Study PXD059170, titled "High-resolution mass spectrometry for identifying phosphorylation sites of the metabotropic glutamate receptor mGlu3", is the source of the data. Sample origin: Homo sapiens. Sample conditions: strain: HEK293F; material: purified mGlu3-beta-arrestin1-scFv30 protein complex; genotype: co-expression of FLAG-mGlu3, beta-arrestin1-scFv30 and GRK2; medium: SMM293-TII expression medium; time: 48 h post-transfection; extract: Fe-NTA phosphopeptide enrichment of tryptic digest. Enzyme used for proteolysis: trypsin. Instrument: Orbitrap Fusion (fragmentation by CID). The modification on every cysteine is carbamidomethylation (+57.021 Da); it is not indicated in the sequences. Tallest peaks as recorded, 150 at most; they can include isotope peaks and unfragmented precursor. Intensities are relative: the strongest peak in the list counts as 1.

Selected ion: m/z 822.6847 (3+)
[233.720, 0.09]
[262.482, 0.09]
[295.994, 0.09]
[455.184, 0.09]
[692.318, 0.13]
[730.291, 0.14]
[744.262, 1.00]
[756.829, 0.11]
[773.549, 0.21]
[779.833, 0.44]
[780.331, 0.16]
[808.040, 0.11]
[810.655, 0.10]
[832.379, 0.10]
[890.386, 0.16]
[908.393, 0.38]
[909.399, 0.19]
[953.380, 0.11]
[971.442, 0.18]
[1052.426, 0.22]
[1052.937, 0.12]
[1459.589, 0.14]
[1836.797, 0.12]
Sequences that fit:
1. [Formyl]-KVEEEQEADEEDVSEEEAESK: very low
Fragment annotation:
mz,ion
692.32,y6+
908.39,y8+
971.44,b8+
1459.59,b12+
730.29,b12++
779.83,b13++
1052.43,b18++
890.39,y8-H2O+
780.33,b13++ iso1
909.40,y8+ iso1